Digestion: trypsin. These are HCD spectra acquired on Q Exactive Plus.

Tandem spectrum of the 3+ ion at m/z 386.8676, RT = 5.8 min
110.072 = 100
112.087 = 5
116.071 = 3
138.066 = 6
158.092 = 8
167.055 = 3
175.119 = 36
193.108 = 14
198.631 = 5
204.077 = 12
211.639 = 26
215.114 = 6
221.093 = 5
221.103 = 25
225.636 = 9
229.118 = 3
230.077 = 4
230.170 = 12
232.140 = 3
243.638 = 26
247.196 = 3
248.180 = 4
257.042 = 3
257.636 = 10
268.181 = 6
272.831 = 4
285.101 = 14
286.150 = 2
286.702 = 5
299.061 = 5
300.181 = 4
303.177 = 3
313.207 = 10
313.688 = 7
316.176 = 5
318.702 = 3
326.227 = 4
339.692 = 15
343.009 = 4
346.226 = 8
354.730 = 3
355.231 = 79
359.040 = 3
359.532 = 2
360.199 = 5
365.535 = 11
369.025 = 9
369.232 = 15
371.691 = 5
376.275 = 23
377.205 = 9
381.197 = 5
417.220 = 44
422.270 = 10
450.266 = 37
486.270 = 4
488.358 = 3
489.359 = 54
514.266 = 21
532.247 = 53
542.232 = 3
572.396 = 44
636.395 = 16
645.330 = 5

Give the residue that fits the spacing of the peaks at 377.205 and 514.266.
The observed gap, 137.061, agrees with the residue mass of histidine (H), 137.059.

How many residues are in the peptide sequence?
It contains 9 residues.

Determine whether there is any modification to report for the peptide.
Yes, the peptide carries a TMT 6/10/11-plex tag on the N-terminus and oxidation on M1.

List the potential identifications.
(tmt)-M(ox)HIDGGAGR 99%

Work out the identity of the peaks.
175.12 y1, 232.14 y2, 303.18 y3, 360.20 y4, 417.22 y5, 532.25 y6, 645.33 y7, 377.21 b1, 514.27 b2, 257.64 b2(2+), 371.69 b4(2+), 158.09 y1-NH3, 215.11 y2-NH3, 286.15 y3-NH3, 450.27 b2-CH4SO, 486.27 a2, 365.54 p-CH4SO(3+), 230.08 internal-DGG, 110.07 imm H, 112.09 imm R-NH3, 230.17 whole tag

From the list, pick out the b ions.
b1, b2 and b4.

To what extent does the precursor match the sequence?
-0.4 ppm, based on a calculated m/z of 386.8678.

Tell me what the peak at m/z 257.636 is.
Peak at m/z 257.636, assigned b2(2+): the first 2 residues (MH), charge 2+.